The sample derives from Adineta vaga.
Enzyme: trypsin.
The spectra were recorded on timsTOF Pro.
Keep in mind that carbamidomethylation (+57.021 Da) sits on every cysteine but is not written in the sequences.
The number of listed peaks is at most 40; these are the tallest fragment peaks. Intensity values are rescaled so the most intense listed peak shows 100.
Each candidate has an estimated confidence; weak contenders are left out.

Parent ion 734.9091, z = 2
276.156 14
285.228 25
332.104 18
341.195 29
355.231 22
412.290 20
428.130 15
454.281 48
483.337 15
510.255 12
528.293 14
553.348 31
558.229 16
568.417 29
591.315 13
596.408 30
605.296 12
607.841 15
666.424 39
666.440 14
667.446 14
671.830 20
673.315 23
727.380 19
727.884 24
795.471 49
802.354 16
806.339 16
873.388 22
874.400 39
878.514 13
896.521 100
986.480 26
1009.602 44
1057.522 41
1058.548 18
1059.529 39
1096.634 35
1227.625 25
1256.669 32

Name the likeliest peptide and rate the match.
KIAVALAEYAYEK
Conf.: 99%

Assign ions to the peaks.
276.156 (y2) | 285.228 (a3) | 355.231 (int. IAVA) | 412.290 (b4) | 483.337 (b5) | 510.255 (y4) | 568.417 (a6) | 596.408 (b6) | 667.446 (b7) | 673.315 (y5) | 802.354 (y6) | 873.388 (y7) | 986.480 (y8) | 1057.522 (y9) | 1227.625 (y11)

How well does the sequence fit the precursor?
From the calculated m/z, 734.9059, an error of +4.3 ppm follows.

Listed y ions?
y2, y4, y5, y6, y7, y8, y9 and y11.